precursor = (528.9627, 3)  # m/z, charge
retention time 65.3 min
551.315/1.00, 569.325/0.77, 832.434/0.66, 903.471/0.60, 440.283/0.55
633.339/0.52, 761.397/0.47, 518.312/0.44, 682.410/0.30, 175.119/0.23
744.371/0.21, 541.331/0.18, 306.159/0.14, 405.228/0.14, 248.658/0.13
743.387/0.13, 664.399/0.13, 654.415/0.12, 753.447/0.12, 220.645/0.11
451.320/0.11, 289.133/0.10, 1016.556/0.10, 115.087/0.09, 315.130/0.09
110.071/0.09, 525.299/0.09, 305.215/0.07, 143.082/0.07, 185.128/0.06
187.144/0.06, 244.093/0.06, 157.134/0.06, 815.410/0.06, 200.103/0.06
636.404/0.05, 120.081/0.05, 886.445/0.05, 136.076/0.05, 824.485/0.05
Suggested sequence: (+304.21)-YTLAAQDLVMR
Posterior probability: 99%
Elemental formula: C64[13C]7H118N16[15N]2O20S; Calculated monoisotopic mass: 1583.8666 Da; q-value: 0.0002; Protein match: Protein phosphatase 1H (Ppm1h, Q5M821); Protein's organism: Rattus norvegicus; Neutral mass: 1583.866 Da; Order taken from the database: Y1-T2
Peak identities: b2-H2O (551.315); b2 (569.325); y7 (832.434); y8 (903.471); a1 (440.283); y5 (633.339); y6 (761.397); y4 (518.312); b3 (682.410); y1 (175.119); y6-NH3 (744.371); a2 (541.331); y2 (306.159); y3 (405.228); y6-H2O (743.387); b3-H2O (664.399); a3 (654.415); b4 (753.447); y2-NH3 (289.133); y9 (1016.556); internal AA-CO (115.087); internal AQD (315.130); tag ion (305.215); internal AA (143.082); internal LA (185.128); internal QD (244.093); internal LA-CO (157.134); y7-NH3 (815.410); internal AQ (200.103); y8-NH3 (886.445); Imm-Y (136.076); b5 (824.485)

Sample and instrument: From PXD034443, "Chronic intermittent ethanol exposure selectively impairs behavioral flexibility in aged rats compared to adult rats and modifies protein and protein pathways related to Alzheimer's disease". The analysed material came from Rattus norvegicus. Experimental condition: material: hippocampus; time: young adult (8 weeks old at start); tmt mix: ethanol gavage and water gavage rats; fraction: 8. Digestion enzyme: trypsin. Instrument = Q Exactive HF.